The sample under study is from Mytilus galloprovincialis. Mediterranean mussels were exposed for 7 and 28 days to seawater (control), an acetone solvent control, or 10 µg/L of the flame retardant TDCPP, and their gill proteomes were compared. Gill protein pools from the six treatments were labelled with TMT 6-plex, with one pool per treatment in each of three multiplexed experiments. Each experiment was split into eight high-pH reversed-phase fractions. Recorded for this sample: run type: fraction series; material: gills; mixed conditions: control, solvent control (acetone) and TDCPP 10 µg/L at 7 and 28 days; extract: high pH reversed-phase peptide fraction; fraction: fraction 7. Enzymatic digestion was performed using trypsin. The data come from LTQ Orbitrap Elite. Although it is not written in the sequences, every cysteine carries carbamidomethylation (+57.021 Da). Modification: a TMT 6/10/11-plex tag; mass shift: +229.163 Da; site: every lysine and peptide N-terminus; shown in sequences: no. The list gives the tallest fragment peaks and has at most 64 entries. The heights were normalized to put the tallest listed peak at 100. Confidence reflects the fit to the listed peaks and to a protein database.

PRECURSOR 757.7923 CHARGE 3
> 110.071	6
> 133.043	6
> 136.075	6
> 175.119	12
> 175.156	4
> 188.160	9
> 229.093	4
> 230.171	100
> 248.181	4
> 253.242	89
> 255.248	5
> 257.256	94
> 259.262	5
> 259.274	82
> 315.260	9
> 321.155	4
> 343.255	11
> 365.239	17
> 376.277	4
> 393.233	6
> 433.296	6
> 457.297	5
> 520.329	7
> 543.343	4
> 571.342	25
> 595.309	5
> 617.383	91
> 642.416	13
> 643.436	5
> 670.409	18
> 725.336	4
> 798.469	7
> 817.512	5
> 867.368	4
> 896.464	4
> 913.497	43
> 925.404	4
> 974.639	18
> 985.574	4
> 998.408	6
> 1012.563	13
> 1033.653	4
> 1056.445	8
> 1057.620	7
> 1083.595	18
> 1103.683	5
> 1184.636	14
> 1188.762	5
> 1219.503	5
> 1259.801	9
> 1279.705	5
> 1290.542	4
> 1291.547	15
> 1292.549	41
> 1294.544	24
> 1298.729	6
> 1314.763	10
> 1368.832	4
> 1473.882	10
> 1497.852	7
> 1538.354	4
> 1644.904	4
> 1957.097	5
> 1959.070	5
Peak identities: 230.171 [intact tag], 315.260 [a1+], 343.255 [b1+], 376.277 [y1+], 433.296 [y2+], 457.297 [b2+], 520.329 [y3+], 543.343 [a3+], 571.342 [b3+], 617.383 [y4+], 642.416 [a4+], 643.436 [internal-ATLK], 670.409 [b4+], 798.469 [b5+], 896.464 [b6-NH3+], 913.497 [b6+], 974.639 [y5+], 1012.563 [b7+], 1083.595 [b8+], 1184.636 [b9+], 1188.762 [y7+], 1259.801 [y8+], 1279.705 [b10-H2O+], 1473.882 [y10+]
Putative peptide: LNNVQDVATLKPSGK
Confidence: 0.99
Formula: C92[13C]12H178N23[15N]3O29
Monoisotopic mass: 2270.3567 Da
Protein match: Myosin I (MGAL_10B069192, A0A8B6C3L8)
Residues: 911-925
Protein's organism: Mytilus galloprovincialis
Precursor neutral mass: 2270.355 Da